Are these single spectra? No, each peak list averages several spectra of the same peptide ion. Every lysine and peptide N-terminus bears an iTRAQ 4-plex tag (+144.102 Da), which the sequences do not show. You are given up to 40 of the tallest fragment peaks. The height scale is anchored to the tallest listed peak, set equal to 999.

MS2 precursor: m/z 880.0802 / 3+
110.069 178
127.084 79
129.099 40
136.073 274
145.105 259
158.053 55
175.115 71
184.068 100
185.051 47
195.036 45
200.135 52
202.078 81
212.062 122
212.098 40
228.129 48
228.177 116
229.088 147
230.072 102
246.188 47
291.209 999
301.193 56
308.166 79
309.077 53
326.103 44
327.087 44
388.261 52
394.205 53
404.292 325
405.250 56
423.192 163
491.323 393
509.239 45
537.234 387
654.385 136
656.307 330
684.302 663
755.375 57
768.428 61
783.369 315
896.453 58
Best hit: YDNFVLSDNNNDNSNNYSLK
Chance of being right: 99%
Runners-up: none
Molecular formula: C107[13C]6H168N30[15N]2O41; Calculated monoisotopic mass: 2637.2187 Da; Explained intensity: 79%; Bonds covered: 11 of 19; Order not fixed by the main ion series: S7-N15
Peak assignments:
mz,ion
136.073,immonium Y
145.105,intact tag
184.068,int(NS-H2O)
202.078,int(NS)
229.088,int(NN)
230.072,int(DN)
291.209,y(1)
308.166,b(1)
404.292,y(2)
423.192,b(2)
491.323,y(3)
509.239,a(3)
537.234,b(3)
654.385,y(4)
656.307,a(4)
684.302,b(4)
755.375,a(5)
768.428,y(5)
783.369,b(5)
896.453,b(6)

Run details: Species: Plasmodium falciparum. Fragmentation type: HCD.